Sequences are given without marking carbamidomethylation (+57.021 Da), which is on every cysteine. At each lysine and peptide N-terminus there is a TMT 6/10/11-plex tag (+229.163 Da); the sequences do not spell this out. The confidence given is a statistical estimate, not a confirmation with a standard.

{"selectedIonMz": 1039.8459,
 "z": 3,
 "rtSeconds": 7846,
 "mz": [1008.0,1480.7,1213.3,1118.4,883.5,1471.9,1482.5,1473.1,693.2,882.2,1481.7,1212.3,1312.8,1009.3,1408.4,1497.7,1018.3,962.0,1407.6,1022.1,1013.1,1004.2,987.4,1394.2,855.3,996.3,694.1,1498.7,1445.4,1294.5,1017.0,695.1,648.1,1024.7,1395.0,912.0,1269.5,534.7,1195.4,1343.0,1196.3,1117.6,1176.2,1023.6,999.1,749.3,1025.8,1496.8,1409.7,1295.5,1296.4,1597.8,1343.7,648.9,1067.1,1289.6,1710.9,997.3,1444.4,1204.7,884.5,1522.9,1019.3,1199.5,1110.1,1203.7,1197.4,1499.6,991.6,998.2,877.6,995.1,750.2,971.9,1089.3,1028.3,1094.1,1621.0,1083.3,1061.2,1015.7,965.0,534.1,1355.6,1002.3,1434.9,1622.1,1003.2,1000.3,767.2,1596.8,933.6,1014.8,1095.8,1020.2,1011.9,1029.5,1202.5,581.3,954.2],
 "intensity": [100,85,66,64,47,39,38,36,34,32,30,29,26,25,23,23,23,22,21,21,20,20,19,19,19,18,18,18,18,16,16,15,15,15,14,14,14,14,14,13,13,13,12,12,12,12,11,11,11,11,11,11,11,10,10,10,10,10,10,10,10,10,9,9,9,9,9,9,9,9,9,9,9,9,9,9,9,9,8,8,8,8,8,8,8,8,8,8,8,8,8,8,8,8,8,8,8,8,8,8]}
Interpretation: TYSWDNAQVILVGNKCDM[Oxidation]EDER
Est. probability: 0.70
Competing matches: TYSWDNAQVLLVGNKCDM[Oxidation]EDER - 0.15
Ions assigned (top candidate): 581.3: b(3), 767.2: b(4), 882.2: b(5), 962.0: y(14)(2+), 996.3: b(6), 997.3: b(6)+i, 1118.4: y(17)(2+), 1176.2: y(18)(2+), 1195.4: b(8), 1196.3: b(8)+i, 1212.3: b(17)(2+), 1269.5: y(19)(2+), 1294.5: b(9), 1295.5: b(9)+i, 1312.8: y(20)(2+), 1394.2: y(21)(2+), 1407.6: b(10) or b(20)(2+), 1471.9: b(21)(2+), 1480.7: y(10)-H2O, 1481.7: y(10)-H2O+i, 1597.8: y(11), 1710.9: y(12)

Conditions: The analysed material came from Homo sapiens. Recorded for this sample: run type: fraction series; material: hiPSC-derived pancreatic endocrine cells and adult pancreatic islets (mixed in TMT pool); extract: basic pH reversed-phase peptide fraction. Protease used: trypsin. Acquired on Orbitrap Fusion with CID. Fragments were measured at unit resolution, so match them within 0.5 m/z.